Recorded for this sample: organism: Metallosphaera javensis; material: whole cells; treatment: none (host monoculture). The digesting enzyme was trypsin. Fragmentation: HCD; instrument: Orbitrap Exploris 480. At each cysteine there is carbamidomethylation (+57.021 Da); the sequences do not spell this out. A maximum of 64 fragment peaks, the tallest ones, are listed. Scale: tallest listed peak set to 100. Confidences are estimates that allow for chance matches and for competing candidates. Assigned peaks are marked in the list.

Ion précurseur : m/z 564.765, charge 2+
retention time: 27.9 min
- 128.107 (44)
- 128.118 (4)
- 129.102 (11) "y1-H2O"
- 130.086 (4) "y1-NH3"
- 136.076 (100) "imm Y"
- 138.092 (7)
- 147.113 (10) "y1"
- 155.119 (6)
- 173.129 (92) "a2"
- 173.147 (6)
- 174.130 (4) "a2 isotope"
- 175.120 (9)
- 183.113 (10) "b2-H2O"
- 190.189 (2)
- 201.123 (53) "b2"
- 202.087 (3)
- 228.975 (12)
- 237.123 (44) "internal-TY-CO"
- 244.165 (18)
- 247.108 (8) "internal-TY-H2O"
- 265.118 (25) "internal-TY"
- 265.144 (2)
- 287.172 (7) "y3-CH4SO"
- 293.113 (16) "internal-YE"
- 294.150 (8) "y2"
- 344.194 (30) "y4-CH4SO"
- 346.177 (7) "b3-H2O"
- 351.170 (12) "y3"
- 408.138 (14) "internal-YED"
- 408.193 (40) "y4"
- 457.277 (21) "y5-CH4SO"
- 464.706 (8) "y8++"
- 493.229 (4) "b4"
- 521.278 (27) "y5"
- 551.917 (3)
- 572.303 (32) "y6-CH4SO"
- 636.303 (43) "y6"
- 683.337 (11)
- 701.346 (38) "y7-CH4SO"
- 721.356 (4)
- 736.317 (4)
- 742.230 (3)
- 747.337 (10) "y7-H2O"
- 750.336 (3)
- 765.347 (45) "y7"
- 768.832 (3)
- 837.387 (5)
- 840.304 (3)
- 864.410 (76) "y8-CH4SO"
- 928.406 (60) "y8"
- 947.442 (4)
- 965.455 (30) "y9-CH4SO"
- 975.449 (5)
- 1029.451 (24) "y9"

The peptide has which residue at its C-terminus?
Residue: lysine (K).

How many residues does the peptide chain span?
Length: 10 residues.

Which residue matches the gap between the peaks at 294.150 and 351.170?
The match is glycine (G): gap 57.020, residue mass 57.021.

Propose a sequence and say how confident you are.
VTYEDIGGM[Oxidation]K
How sure: 0.99

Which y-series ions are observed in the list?
y1, y2, y3, y4, y5, y6, y7, y8 and y9.